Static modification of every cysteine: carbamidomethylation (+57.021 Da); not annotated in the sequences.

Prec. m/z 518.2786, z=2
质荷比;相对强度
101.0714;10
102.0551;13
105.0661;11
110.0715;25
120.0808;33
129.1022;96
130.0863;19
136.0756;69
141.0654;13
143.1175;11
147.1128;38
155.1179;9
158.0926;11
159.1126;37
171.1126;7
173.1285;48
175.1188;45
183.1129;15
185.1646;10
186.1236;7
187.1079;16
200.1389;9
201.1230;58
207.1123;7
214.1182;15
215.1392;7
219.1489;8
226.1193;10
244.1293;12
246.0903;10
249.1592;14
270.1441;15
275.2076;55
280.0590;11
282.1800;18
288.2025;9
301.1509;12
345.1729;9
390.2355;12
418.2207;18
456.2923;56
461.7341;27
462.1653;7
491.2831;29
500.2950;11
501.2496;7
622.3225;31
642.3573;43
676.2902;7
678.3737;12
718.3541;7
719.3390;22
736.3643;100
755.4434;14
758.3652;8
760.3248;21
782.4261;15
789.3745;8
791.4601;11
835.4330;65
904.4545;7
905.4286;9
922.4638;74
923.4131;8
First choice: LSVNMTDKK
Estimated probability: 99%
Modified residues: none; Chemical formula: C43H78N12O15S; Calculated monoisotopic mass: 1034.5430 Da; Precursor error: -0.4 ppm; Share of listed intensity explained: 59%; Protein match: Sucrase-isomaltase, intestinal (Mgam, A0A571BF69); Residues: 3594-3602; Taxon: Mus musculus; Cleavage: one end was not made by the enzyme; Order taken from the database: none
Peak assignments:
  147.1128 y1 +K
  275.2076 y2 +K
  390.2355 y3 +D
  491.2831 y4 +T
  622.3225 y5 +M
  736.3643 y6 +N
  835.4330 y7 +V
  418.2207 y7(2+)
  922.4638 y8 +S
  461.7341 y8(2+)
  201.1230 b2 +LS
  129.1022 y1-H2O
  130.0863 y1-NH3
  718.3541 y6-H2O
  719.3390 y6-NH3
  904.4545 y8-H2O
  183.1129 b2-H2O
  282.1800 b3-H2O
  173.1285 a2
  159.1126 int SV-CO
  186.1236 int VN-CO
  187.1079 int SV
  214.1182 int VN
  244.1293 int DK
  246.0903 int NM
  301.1509 int SVN
  462.1653 int NMTD

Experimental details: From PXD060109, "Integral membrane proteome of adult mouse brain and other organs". The material is from Mus musculus. The sample: genotype: wild type; material: intestine; extract: integral membrane fraction (carbonate-extracted); time: adult. Proteolysis was carried out with trypsin.